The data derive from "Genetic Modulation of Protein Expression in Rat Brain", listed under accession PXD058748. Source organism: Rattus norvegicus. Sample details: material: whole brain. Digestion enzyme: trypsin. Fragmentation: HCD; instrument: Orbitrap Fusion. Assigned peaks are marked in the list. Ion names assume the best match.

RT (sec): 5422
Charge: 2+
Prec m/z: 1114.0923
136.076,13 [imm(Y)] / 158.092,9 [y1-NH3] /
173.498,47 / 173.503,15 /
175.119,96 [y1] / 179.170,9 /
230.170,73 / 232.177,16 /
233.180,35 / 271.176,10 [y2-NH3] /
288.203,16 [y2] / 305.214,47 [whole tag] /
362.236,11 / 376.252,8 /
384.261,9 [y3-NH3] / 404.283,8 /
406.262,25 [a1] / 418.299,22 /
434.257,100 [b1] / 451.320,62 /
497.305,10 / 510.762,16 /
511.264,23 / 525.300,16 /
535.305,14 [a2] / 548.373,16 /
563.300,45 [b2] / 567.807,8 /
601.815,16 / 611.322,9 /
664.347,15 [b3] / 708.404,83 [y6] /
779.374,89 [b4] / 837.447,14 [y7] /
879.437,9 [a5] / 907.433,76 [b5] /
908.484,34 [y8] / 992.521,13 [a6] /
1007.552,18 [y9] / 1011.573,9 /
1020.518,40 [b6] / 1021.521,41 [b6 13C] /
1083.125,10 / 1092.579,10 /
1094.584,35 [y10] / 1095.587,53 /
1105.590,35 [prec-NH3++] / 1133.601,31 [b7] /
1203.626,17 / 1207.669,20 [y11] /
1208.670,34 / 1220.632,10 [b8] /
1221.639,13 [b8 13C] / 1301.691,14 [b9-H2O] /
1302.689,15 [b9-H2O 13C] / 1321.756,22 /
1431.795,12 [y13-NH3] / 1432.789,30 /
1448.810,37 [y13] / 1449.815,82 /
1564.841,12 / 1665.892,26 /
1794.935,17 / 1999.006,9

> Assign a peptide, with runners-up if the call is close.
  [TMTpro]-EETDQLLSVAEGSYLIR, 99%

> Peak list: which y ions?
y1, y2, y6, y7, y8, y9, y10, y11 and y13.

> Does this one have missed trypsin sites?
No missed sites.

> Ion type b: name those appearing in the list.
b1, b2, b3, b4, b5, b6, b7 and b8.